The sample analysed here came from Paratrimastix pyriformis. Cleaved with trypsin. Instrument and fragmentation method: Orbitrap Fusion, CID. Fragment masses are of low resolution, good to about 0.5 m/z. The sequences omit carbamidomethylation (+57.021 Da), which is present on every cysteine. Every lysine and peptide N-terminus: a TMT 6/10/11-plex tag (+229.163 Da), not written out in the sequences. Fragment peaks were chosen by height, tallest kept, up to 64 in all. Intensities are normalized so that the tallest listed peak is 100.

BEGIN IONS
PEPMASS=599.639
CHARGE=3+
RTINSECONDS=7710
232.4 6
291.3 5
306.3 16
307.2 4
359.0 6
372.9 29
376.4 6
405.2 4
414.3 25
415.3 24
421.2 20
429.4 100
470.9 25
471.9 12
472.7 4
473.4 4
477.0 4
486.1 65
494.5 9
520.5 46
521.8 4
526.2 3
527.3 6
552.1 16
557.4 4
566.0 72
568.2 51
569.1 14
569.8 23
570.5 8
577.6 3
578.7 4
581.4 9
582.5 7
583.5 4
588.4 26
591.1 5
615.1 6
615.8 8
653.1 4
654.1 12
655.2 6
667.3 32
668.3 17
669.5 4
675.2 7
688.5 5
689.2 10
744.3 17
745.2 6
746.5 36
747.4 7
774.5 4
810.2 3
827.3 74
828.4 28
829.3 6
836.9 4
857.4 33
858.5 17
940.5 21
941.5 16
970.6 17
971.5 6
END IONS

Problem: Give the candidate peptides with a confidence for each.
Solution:
1. HVDYLLCVFDMR: 0.99

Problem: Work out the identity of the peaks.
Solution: y2 +MR (306.3), y3 +D (421.2), y4 +F (568.2), y5 +V (667.3), y6 +C (827.3), y6++ (414.3), y7 +L (940.5), y7++ (470.9), y8++ +L (527.3), b3 +HVD (581.4), b3++ (291.3), b4 +Y (744.3), b4++ (372.9), b5 +L (857.4), b5++ (429.4), b6 +L (970.6), b6++ (486.1), b7++ +C (566.0), b9++ +VF (689.2), b10++ +D (746.5), y4 M+1 (569.1), y5 M+1 (668.3), b4 M+1 (745.2), y6 M+1 (828.4), b5 M+1 (858.5), y7 M+1 (941.5), b6 M+1 (971.5)